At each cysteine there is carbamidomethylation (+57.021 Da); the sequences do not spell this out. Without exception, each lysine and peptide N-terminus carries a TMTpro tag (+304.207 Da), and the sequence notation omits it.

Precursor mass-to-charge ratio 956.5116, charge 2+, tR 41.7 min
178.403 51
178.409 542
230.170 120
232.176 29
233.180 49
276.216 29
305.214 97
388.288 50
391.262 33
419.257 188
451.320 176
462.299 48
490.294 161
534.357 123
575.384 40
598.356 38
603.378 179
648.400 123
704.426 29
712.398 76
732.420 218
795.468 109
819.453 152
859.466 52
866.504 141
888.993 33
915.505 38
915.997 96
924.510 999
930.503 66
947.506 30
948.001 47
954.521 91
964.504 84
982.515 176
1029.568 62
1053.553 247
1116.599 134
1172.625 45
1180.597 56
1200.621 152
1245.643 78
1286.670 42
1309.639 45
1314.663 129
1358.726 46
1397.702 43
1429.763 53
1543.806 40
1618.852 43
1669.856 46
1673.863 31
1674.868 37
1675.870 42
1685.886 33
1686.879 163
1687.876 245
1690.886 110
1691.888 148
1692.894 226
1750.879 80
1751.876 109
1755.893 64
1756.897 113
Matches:
1. NALESYAFNM[Oxidation]K - 99%
PTMs: oxidation on M10; Molecular formula: C73[13C]14H136N16[15N]4O25S; Mass error: +1.5 ppm; Share of listed intensity explained: 64%; Backbone bonds with an ion: 10 of 10; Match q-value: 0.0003; Neutral mass: 1911.009 Da; Order not fixed by the main ion series: none
Fragment annotation:
- p-CH4SO++, 924.510
- b(7), 1053.553
- b(4), 732.420
- b(1), 419.257
- b(3), 603.378
- y(1), 451.320
- b(6), 982.515
- b(2), 490.294
- b(8), 1200.621
- b(5), 819.453
- y(5)-CH4SO, 866.504
- y(7)-CH4SO, 1116.599
- b(9), 1314.663
- y(3)-CH4SO, 648.400
- y(2)-CH4SO, 534.357
- y(4)-CH4SO, 795.468
- intact tag, 305.214
- a(6), 954.521
- b(6)-H2O, 964.504
- y(8)-CH4SO, 1245.643
- y(3), 712.398
- y(5), 930.503
- y(6)-CH4SO, 1029.568
- y(7), 1180.597
- y(10)-CH4SO, 1429.763
- y(4), 859.466
- a(2), 462.299
- p-NH3++, 948.001
- y(9)-CH4SO, 1358.726
- y(8), 1309.639
- a(8), 1172.625
- b(10)-CH4SO, 1397.702
- a(9), 1286.670
- a(3), 575.384
- y(2), 598.356
- a(1), 391.262
- p-H2O++, 947.506
- a(4), 704.426

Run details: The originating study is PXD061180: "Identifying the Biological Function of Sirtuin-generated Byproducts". The biological material was derived from Homo sapiens. Sample conditions: strain: HCT116; material: cell lysate; extract: soluble fraction after 48-58 °C heat gradient; multiplexed treatments: water control, O-acetyl-ADP-ribose, ADP-ribose, nicotinamide, NAD, AMP (1 mM each). Cleavage enzyme: trypsin. Data were collected with HCD fragmentation on Orbitrap Fusion Lumos.